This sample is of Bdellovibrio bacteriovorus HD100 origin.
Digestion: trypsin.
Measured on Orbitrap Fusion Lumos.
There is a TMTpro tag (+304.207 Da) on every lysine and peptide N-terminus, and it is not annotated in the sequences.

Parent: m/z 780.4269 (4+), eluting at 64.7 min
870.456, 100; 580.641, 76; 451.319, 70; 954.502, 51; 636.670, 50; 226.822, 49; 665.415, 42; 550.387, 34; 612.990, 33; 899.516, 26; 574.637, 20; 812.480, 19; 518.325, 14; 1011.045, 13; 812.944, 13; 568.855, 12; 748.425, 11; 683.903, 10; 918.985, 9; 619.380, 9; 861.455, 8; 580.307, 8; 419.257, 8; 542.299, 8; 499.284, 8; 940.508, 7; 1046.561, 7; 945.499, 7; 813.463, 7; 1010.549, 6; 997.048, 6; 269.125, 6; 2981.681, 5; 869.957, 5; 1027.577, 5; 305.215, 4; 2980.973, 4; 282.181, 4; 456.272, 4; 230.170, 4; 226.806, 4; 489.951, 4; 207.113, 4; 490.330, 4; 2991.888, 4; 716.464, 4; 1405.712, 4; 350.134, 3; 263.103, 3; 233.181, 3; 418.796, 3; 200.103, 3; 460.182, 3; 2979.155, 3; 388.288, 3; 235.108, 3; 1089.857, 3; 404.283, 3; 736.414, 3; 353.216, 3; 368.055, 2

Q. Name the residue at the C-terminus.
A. Lysine, K.

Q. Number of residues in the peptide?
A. 19 residues in total.

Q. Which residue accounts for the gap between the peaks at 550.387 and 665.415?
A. The residue mass of aspartate (D) is 115.027, which matches the gap of 115.028.

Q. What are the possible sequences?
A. VKYHTEEEDPALAQSFDVK, probability 99%

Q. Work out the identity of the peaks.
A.
451.319 y1
550.387 y2
665.415 y3
812.480 y4
899.516 y5
1027.577 y6
404.283 b1
418.796 b2^2+
568.855 b4^2+
619.380 b5^2+
683.903 b6^2+
456.272 b6^3+
748.425 b7^2+
499.284 b7^3+
812.944 b8^2+
542.299 b8^3+
870.456 b9^2+
580.641 b9^3+
918.985 b10^2+
612.990 b10^3+
954.502 b11^2+
636.670 b11^3+
1011.045 b12^2+
1046.561 b13^2+
1010.549 y6-17
861.455 b9-18^2+
945.499 b11-18^2+
200.103 int AQ
207.113 int SF-28
235.108 int SF
263.103 int FD
282.181 int PAL
350.134 int SFD
353.216 int PALA
305.215 whole tag